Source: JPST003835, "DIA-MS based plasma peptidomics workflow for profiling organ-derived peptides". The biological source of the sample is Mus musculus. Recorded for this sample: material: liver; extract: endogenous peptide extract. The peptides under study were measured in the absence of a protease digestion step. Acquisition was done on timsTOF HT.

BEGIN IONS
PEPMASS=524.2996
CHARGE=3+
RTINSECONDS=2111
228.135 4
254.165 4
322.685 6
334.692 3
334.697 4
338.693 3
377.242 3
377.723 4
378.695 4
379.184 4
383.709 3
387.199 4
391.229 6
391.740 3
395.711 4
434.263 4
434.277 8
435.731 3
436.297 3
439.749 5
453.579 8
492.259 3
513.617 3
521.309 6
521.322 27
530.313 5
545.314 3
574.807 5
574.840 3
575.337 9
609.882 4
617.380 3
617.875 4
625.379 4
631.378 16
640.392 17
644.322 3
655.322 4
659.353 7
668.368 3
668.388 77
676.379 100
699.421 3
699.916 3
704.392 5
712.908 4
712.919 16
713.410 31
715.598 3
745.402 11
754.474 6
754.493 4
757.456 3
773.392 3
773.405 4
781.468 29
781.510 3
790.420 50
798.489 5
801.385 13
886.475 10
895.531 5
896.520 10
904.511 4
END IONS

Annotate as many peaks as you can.
y(5)+ at 676.379 | y(5)++ at 338.693 | y(6)+ +N at 790.420 | y(6)++ at 395.711 | b(2)+ +RP at 254.165 | b(5)+ +PLG at 521.322 | b(6)+ +F at 668.388 | b(6)++ at 334.697 | b(7)+ +L at 781.468 | b(8)+ +N at 895.531 | b(10)++ +PR at 574.840 | b(11)++ +L at 631.378 | b(12)++ +Y at 712.908 | y(5)-NH3+ at 659.353 | y(6)-NH3+ at 773.392 | y(6)-NH3++ at 387.199 | y(7)-NH3+ at 886.475 | b(8)-NH3++ at 439.749 | b(12)-NH3++ at 704.392 | a(6)+ at 640.392 | int. LN at 228.135 | int. PRLY at 530.313

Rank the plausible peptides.
RPPLGFLNPRLYQ
Conf.: near certain, 99%

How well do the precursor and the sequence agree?
Computed m/z 524.2999, giving -0.6 ppm error.

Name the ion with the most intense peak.
That's y(5)+ at m/z 676.379, in other words the last 5 residues (PRLYQ), charge 1+.

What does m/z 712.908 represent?
The signal at m/z 712.908 is annotated b(12)++: the first 12 residues (RPPLGFLNPRLY), charge 2+.

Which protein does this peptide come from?
Tripeptidyl-peptidase 1 (Tpp1, O89023), residues 496 to 508; number of other genes with the same peptide: 1.